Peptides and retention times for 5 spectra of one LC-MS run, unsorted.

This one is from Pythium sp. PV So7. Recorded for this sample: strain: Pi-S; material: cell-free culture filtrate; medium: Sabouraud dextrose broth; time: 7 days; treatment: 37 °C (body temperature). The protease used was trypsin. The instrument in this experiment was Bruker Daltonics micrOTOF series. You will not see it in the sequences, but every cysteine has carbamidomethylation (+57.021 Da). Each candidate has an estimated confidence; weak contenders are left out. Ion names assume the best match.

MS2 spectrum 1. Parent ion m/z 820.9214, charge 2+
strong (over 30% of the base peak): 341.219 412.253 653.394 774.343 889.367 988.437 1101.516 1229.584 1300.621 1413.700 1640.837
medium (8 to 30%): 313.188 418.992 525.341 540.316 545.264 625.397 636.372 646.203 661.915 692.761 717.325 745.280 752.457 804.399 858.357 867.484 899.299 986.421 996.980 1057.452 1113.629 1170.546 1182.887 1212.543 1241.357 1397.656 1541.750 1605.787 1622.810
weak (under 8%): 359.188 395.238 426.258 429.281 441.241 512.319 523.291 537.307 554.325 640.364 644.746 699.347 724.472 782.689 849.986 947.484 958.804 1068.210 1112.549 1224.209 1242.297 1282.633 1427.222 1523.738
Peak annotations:
359.188: y3
545.264: y4
717.325: y6
774.343: y7
889.367: y8
988.437: y9
1101.516: y10
1229.584: y11
1300.621: y12
1413.700: y13
1541.750: y14
341.219: b3
412.253: b4
540.316: b5
653.394: b6
752.457: b7
867.484: b8
1282.633: b12
1397.656: b13
1212.543: y11-NH3
1523.738: y14-H2O
523.291: b5-NH3
636.372: b6-NH3
512.319: a5
625.397: a6
724.472: a7
313.188: int QLA
441.241: int QLAQ
Rank 1: VQLAQLVDGGDWDPK 99%
RT: 24.3 min

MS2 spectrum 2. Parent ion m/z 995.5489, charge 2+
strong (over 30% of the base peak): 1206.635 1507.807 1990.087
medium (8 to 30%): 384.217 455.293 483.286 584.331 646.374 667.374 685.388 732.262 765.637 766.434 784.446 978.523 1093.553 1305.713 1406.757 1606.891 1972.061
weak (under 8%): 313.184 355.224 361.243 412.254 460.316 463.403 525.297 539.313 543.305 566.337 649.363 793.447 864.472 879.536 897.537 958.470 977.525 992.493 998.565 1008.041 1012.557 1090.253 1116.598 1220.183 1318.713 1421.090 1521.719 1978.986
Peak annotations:
361.243: y3
460.316: y4
646.374: y6
793.447: y7
864.472: y8
978.523: y9
1093.553: y10
1206.635: y11
1305.713: y12
1406.757: y13
1507.807: y14
1606.891: y15
313.184: b3
384.217: b4
483.286: b5
584.331: b6
685.388: b7
784.446: b8
897.537: b9
1012.557: b10
566.337: b6-H2O
667.374: b7-H2O
766.434: b8-H2O
879.536: b9-H2O
455.293: a5
1990.087: precursor
Rank 1: LQAAVTTVLDNAFGEVLTK 99%
RT: 28.2 min

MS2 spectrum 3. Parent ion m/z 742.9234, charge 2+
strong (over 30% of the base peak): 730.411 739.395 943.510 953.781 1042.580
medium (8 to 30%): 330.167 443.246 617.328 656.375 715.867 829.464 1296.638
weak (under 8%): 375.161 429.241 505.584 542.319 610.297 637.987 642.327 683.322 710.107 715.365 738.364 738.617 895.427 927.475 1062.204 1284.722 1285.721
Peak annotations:
617.328: y5
730.411: y6
829.464: y7
943.510: y8
1042.580: y9
1284.722: y11
330.167: b3
443.246: b4
542.319: b5
1285.721: y11 13C
Rank 1: VTEIVNVLDVEVR 99%
RT: 24.6 min

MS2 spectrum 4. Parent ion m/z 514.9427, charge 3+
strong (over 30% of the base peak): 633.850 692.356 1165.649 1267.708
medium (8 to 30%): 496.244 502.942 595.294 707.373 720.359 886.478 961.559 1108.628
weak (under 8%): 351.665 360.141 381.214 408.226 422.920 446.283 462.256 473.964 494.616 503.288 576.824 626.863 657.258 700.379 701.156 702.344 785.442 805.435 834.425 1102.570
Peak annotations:
381.214: y3
496.244: y4
692.356: y6
805.435: y7
961.559: y8
1108.628: y9
1165.649: y10
633.850: y11^2+
707.373: y12^2+
720.359: b6-H2O
834.425: b7-NH3
Rank 1: EFTGFRIPVDFSK 99%
RT: 23.6 min

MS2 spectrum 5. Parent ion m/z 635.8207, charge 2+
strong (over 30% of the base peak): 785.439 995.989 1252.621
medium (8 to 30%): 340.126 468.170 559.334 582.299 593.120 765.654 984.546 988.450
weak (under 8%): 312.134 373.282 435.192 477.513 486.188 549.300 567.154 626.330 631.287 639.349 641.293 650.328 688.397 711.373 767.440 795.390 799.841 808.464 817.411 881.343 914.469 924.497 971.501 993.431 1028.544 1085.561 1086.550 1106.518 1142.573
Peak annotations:
373.282: y3
688.397: y6
785.439: y7
914.469: y8
971.501: y9
1028.544: y10
1085.561: y11
1142.573: y12
486.188: b6
767.440: y7-H2O
340.126: b5-NH3
881.343: b10-NH3
993.431: b11-H2O
1106.518: b12-H2O
Rank 1: QGGGGEPEGELLK 99%
RT: 16.4 min